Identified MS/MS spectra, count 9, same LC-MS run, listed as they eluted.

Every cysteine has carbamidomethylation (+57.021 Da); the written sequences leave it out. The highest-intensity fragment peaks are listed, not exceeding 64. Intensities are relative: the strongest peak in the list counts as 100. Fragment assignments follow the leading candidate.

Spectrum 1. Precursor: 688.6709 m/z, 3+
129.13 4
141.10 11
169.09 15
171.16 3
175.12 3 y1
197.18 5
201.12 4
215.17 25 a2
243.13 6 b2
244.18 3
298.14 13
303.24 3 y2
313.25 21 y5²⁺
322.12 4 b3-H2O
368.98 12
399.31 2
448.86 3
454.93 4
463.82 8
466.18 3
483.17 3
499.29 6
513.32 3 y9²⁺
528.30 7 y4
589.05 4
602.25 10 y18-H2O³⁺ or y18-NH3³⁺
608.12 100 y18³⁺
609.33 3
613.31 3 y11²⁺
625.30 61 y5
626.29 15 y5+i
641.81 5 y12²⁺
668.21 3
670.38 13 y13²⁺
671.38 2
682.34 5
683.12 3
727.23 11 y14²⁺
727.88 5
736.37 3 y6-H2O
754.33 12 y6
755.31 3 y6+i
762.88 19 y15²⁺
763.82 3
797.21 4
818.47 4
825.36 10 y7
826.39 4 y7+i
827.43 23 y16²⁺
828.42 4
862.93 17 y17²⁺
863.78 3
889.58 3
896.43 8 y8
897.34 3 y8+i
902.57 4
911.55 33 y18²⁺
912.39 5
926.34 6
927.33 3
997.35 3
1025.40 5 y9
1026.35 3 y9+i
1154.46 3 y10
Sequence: ELPAEANGGAEEAAEPPKQR (prob. 99%)

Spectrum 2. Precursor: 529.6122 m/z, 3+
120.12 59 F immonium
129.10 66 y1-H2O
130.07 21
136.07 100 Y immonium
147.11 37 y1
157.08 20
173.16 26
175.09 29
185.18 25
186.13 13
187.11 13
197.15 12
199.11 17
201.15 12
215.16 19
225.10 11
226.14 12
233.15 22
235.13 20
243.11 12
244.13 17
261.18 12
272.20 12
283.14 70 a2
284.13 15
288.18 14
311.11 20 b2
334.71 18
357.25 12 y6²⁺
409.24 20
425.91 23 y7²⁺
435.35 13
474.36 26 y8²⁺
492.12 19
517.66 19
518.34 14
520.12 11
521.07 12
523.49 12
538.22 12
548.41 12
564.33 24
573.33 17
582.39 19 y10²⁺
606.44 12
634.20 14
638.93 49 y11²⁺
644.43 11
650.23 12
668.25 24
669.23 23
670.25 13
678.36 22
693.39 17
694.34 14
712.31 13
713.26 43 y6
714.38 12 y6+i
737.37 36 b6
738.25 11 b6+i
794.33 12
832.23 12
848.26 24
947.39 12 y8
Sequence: YFIESPHPEVLQK (prob. 99%)

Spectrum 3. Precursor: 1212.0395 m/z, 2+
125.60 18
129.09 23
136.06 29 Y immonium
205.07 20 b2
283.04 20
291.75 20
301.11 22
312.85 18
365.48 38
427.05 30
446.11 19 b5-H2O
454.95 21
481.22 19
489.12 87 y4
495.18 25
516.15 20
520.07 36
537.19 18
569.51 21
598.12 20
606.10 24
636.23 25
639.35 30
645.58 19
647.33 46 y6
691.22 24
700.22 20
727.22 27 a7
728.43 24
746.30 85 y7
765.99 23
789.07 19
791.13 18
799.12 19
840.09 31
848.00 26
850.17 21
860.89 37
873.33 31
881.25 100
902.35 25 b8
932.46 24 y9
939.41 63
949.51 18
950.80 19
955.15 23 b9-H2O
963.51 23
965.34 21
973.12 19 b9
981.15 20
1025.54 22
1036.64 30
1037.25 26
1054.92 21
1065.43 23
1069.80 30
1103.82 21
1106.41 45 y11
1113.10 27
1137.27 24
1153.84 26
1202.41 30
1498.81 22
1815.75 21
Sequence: GFGSDQYFASEQSSADVSASLNR (prob. 90%)

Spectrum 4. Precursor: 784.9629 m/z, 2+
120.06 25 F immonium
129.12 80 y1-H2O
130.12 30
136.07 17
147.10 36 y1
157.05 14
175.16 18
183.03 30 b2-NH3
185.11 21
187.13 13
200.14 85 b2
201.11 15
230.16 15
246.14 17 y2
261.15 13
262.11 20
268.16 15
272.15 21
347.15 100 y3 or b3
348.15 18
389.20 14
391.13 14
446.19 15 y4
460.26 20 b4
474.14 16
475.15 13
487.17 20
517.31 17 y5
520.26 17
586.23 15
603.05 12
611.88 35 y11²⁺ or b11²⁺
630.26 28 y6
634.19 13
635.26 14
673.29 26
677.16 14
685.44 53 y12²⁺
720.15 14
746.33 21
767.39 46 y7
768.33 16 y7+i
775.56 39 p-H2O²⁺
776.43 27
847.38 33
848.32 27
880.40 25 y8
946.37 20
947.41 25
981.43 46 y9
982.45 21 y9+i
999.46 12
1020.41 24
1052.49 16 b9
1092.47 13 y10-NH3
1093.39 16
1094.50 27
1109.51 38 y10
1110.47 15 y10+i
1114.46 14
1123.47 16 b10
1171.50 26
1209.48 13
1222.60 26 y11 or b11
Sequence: AQFLQTLHLAVTVK (prob. 99%)

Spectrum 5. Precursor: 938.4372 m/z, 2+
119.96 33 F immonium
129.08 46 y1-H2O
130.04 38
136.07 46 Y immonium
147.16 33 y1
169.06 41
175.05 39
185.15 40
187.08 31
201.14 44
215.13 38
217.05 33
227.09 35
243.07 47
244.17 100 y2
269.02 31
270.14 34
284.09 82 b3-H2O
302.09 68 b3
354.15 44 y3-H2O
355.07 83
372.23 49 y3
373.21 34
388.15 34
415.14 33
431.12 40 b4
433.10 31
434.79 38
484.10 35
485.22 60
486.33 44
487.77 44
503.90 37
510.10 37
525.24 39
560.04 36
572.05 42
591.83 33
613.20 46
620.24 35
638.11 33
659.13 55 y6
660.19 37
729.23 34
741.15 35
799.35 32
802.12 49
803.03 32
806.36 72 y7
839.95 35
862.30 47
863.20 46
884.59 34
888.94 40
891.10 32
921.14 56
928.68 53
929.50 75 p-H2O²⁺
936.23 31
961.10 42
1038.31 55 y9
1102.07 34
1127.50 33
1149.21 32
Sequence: TSLEYDETMFSTVQPK (prob. 99%)

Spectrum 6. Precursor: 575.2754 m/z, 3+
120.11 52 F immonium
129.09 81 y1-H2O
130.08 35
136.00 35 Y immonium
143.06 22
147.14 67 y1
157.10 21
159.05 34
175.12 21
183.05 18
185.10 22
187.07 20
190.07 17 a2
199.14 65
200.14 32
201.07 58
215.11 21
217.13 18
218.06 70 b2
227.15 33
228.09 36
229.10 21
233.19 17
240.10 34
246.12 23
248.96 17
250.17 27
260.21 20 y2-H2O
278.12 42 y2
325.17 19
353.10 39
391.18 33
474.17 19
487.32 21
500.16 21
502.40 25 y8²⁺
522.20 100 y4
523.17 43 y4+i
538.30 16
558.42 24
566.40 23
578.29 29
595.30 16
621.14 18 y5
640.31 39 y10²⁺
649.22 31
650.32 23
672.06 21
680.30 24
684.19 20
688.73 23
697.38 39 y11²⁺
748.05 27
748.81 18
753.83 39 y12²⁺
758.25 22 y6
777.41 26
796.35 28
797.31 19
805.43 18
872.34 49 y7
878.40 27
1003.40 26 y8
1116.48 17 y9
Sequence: GCINYLMNHVPFMK (prob. 99%)

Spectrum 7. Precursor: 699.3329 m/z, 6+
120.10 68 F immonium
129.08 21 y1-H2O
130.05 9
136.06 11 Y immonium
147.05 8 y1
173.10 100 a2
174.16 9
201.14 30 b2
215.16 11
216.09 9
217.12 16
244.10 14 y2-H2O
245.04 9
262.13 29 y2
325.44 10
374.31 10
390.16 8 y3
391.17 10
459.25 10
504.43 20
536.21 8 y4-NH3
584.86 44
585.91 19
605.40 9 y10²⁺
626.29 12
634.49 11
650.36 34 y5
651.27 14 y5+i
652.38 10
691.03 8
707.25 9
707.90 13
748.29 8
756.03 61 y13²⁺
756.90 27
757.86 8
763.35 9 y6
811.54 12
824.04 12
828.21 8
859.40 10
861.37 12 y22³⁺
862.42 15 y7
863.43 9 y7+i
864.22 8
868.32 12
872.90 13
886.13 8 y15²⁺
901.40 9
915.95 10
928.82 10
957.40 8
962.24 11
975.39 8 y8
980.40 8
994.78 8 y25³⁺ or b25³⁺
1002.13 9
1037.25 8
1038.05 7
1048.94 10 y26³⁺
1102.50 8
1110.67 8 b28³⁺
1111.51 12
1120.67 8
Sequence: SLFNEIETLYDERHDQEDDAMEPFGPHLVLPYKDK (prob. 90%)

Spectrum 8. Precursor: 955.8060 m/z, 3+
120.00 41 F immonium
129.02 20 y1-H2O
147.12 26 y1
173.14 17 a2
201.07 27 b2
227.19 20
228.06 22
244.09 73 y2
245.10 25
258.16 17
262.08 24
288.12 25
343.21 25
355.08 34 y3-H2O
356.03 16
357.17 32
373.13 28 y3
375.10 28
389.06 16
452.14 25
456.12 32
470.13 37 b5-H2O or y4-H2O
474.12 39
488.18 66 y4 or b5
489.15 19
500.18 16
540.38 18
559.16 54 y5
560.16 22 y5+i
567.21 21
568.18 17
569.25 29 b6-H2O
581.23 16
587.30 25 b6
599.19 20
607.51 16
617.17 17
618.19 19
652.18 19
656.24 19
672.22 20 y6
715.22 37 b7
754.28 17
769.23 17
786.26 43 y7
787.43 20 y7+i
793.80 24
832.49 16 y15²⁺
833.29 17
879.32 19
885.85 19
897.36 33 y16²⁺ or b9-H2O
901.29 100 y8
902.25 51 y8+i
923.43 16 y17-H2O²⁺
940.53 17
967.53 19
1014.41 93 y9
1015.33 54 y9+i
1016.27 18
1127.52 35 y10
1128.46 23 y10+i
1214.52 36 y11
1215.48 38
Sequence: ISESAVQSISAEFNSTSLLDNIADEPK (prob. 99%)

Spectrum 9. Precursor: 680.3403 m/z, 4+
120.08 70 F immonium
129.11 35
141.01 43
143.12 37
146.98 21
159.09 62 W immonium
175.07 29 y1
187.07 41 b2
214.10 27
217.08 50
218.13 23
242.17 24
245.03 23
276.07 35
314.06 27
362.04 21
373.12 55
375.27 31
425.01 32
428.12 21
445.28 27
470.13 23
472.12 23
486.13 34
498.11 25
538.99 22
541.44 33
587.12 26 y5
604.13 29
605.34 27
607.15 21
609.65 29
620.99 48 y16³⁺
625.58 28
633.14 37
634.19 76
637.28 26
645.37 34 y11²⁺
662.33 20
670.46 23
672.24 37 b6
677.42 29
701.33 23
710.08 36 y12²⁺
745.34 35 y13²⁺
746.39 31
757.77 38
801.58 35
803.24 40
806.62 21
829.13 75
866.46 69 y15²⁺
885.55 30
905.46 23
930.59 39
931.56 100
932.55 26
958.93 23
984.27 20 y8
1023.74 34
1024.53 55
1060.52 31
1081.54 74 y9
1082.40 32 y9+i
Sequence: ADPFQLWEELAEAHPFLHNVAQR (prob. 99%)

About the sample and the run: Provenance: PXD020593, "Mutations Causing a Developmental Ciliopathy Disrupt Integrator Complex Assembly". The study's record names Drosophila melanogaster and Homo sapiens. Nuclear extracts, anti-FLAG agarose immunoprecipitation, S-Trap digestion with trypsin; nanoLC-MS/MS on C18 PepMap column, Orbitrap Fusion, positive mode top-speed DDA with ion-trap CID MS/MS, label free. Enzyme used for proteolysis: trypsin. Spectra from Orbitrap Fusion. Fragments were measured at unit resolution, so match them within 0.5 m/z.